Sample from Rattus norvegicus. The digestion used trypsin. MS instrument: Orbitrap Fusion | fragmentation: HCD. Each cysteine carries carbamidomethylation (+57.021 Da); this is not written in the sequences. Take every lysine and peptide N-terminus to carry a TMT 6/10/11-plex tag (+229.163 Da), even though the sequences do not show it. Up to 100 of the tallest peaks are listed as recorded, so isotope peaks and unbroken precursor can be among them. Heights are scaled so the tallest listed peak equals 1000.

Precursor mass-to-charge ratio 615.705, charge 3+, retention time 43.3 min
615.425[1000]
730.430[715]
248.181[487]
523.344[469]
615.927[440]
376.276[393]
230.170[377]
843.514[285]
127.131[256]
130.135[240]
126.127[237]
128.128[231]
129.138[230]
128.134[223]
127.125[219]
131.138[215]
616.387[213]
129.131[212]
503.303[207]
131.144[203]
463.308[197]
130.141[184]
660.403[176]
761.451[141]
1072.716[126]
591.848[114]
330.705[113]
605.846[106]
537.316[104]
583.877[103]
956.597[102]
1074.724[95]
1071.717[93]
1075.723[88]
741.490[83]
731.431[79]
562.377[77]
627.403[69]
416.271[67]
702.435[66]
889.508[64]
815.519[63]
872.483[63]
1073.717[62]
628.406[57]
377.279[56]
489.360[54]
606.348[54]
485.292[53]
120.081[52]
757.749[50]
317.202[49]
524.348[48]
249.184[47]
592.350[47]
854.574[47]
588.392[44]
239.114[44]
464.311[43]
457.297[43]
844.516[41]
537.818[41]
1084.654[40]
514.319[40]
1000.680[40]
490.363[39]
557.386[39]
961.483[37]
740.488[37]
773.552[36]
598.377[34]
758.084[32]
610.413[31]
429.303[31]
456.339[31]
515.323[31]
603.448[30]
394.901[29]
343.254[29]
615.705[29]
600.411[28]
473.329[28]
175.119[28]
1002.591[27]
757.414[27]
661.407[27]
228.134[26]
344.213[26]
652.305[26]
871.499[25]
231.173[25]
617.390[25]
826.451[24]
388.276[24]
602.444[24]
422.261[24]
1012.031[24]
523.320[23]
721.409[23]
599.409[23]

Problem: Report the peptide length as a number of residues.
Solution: Length: 12 residues.

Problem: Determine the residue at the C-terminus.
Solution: Lysine, i.e. K.

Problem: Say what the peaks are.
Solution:
120.081,imm. F
126.127,tag reporter
127.125,tag reporter
127.131,tag reporter
128.128,tag reporter
128.134,tag reporter
129.131,tag reporter
129.138,tag reporter
130.135,tag reporter
130.141,tag reporter
131.138,tag reporter
131.144,tag reporter
228.134,internal LN
230.170,tag ion
231.173,tag ion isotope
239.114,internal TH
317.202,b1
330.705,y3 2+
376.276,y1
377.279,y1 isotope
388.276,a2
416.271,b2
485.292,b3-H2O
503.303,b3
523.344,y2
524.348,y2 isotope
598.377,b4-H2O
615.705,parent 3+
660.403,y3
661.407,y3 isotope
702.435,a5
730.430,b5
731.431,b5 isotope
761.451,y4
815.519,a6
843.514,b6
844.516,b6 isotope
871.499,y5-H2O
872.483,y5-NH3
889.508,y5
956.597,b7
1002.591,y6
1084.654,b8

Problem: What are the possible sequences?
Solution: SVSLNLLQTHFK
P(correct): 0.99
Runners-up: -
Likely interfering peptide: GGLGLILK, charge 2, m/z 614.92; its peaks: b2 344.213, b3 457.297, y2 489.360, b4 514.319, y3 602.444, b5 627.403, b6 740.488